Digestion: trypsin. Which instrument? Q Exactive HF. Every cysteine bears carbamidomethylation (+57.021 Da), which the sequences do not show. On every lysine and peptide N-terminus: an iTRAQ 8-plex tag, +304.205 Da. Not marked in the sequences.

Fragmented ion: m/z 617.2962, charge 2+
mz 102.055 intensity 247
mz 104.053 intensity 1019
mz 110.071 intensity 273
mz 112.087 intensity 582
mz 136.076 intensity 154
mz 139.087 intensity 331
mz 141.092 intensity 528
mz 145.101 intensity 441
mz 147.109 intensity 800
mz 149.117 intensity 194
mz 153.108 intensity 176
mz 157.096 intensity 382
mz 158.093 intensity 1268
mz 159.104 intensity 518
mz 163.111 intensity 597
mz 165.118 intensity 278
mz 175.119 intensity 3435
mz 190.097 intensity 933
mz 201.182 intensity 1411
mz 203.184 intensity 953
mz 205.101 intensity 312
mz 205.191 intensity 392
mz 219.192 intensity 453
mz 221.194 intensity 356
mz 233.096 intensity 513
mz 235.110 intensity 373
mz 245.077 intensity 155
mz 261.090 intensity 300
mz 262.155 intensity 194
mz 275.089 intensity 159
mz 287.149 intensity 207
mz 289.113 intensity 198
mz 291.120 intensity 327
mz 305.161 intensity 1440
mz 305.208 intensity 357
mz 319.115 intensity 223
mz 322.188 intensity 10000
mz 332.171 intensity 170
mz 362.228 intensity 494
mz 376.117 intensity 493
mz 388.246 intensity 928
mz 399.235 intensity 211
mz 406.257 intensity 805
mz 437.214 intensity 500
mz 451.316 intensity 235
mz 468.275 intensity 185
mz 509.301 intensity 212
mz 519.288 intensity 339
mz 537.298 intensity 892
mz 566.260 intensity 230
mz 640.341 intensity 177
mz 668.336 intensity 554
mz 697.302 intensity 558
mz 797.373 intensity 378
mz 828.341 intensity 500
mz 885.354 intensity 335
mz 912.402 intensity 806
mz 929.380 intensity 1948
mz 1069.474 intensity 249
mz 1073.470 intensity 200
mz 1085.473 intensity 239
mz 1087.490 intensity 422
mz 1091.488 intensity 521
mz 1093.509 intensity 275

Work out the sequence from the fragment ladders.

The precursor appears at m/z 617.2962 with charge 2+; its neutral mass is 1232.578 Da.

We read the y series from the C-terminus, starting from water plus a proton (19.018):
y1 175.119: +156.101 = R
y2 322.188: +147.069 = F
y3 437.214: +115.026 = D
y4 566.260: +129.046 = E
y5 697.302: +131.042 = M
y6 828.341: +131.039 = M
Last y ion to MH+: 405.24 = T with the terminal +304.21

b series, read from the N-terminus, beginning at a proton (1.007):
b1 406.257: +405.250 = T with the terminal +304.21
b2 537.298: +131.041 = M
b3 668.336: +131.038 = M
b4 797.373: +129.037 = E
b5 912.402: +115.029 = D
Spacing between the final b ion and MH+ minus water: 303.17 = possibly F + R

Peptide: TMMEDFR | calculated mass: 1232.584 Da.

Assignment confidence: 0.99
Matched peaks: {"imm E": 102.055, "imm M": 104.053, "imm R-17": 112.087, "y1-17": 158.093, "y1": 175.119, "internal ME-28": 233.096, "internal ED": 245.077, "internal ME": 261.090, "y2-17": 305.161, "y2": 322.188, "internal MED": 376.117, "b1": 406.257, "y3": 437.214, "a2": 509.301, "b2-18": 519.288, "b2": 537.298, "y4": 566.260, "a3": 640.341, "b3": 668.336, "y5": 697.302, "b4": 797.373, "y6": 828.341, "b5": 912.402}